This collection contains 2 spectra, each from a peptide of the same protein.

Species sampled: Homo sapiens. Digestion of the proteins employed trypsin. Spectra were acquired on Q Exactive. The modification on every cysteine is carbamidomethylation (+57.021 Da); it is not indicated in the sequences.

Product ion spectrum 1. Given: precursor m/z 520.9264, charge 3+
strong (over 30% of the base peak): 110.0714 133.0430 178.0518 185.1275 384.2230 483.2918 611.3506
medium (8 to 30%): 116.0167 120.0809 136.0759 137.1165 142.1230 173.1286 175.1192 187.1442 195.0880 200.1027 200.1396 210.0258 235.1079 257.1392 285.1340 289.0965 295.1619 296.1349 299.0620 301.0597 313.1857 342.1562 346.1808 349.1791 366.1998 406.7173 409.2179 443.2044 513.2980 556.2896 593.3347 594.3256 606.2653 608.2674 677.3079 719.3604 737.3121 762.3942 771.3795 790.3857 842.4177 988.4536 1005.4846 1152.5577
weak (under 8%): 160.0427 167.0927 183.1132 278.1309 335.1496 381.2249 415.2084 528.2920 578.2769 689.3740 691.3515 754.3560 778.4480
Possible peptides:
- ITGHFYACQVAQR(+10.01)	99%
Annotation:
110.0714 → immonium H
120.0809 → immonium F
133.0430 → immonium C(cam)
136.0759 → immonium Y
167.0927 → internal GH-28
185.1275 → y1
187.1442 → a2
195.0880 → internal GH
200.1027 → internal AQ
235.1079 → internal YA
257.1392 → internal HF-28
285.1340 → internal HF
289.0965 → internal CQ
296.1349 → internal TGH
313.1857 → y2
342.1562 → internal GHF
381.2249 → a4
384.2230 → y3
409.2179 → b4
443.2044 → internal TGHF
483.2918 → y4
528.2920 → a5
556.2896 → b5
594.3256 → y5-17
611.3506 → y5
719.3604 → b6
754.3560 → y6-17
762.3942 → a7
771.3795 → y6
790.3857 → b7
842.4177 → y7
988.4536 → y8-17
1005.4846 → y8
1152.5577 → y9

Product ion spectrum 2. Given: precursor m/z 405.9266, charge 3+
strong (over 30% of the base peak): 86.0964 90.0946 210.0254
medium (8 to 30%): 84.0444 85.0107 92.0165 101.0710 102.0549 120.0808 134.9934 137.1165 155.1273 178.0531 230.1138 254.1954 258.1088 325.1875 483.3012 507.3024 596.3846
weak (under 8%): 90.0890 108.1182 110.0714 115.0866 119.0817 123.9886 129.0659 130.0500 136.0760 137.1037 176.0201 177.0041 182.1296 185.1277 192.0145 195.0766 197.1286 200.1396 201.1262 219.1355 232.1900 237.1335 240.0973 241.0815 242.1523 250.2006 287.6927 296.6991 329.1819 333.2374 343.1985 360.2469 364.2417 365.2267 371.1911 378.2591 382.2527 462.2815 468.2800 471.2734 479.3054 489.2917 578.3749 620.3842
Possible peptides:
- K(+8.01)IQEILTQVK(+8.01)	99%
Annotation:
84.0444 → immonium E-18
86.0964 → immonium L/I
101.0710 → immonium Q
102.0549 → immonium E
137.1165 → y1-18
155.1273 → y1
232.1900 → b2-18
242.1523 → y4^2
250.2006 → b2
254.1954 → y2
325.1875 → internal LTQ-18
329.1819 → internal TQV
343.1985 → internal LTQ
360.2469 → b3-18
364.2417 → y3-18
365.2267 → y3-17
371.1911 → internal IQE
378.2591 → b3
382.2527 → y3
479.3054 → a4
483.3012 → y4
489.2917 → b4-18
507.3024 → b4
578.3749 → y5-18
596.3846 → y5
620.3842 → b5

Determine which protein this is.
Insulin-like growth factor 2 mRNA-binding protein 3 (IGF2BP3, O00425).

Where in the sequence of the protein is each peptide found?
ITGHFYACQVAQR (539-551), KIQEILTQVK (552-561).

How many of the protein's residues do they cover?
Coverage: 23 of 579 residues, 4%.